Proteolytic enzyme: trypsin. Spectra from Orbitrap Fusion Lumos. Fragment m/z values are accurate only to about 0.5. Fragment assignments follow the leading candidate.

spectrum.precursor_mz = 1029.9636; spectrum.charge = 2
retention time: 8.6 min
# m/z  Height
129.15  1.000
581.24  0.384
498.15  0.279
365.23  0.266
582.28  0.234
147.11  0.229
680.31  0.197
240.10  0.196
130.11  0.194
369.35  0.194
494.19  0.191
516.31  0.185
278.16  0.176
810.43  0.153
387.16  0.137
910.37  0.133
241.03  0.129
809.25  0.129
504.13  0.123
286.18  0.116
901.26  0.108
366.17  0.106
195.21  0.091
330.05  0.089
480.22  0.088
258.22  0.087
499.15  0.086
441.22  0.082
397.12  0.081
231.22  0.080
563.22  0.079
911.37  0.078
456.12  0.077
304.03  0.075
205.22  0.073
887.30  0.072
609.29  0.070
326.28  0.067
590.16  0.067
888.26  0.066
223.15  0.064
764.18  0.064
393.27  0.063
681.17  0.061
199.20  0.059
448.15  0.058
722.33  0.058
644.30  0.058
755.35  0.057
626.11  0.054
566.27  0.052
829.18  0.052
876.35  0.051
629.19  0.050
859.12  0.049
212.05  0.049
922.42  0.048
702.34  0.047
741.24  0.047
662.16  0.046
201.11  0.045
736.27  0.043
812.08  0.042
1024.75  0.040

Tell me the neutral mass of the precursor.
Neutral mass: 2057.913 Da; formula: (m/z − 1.00728) × 2.

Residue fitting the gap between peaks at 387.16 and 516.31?
The step is 129.15; glutamate (E) has residue mass 129.04 and matches it.

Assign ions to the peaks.
147.11 is y1 +K, 278.16 is y2 +M, 365.23 is y3 +S, 494.19 is y4 +E, 581.24 is y5 +S, 680.31 is y6 +V, 809.25 is y7 +E, 910.37 is y8 +T, 387.16 is b3 +EEK, 516.31 is b4 +E, 644.30 is b5 +Q, 129.15 is y1-H2O, 563.22 is y5-H2O, 498.15 is b4-H2O, 741.24 is b6-NH3, 231.22 is a2, 681.17 is y6 isotope, 911.37 is y8 isotope

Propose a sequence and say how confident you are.
EEKEQNYDLTEVSESMK
Chance of being right: 99%

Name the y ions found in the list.
y1, y2, y3, y4, y5, y6, y7 and y8.

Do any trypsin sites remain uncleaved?
The peptide has 1, after K3.

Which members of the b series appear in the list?
b3, b4 and b5.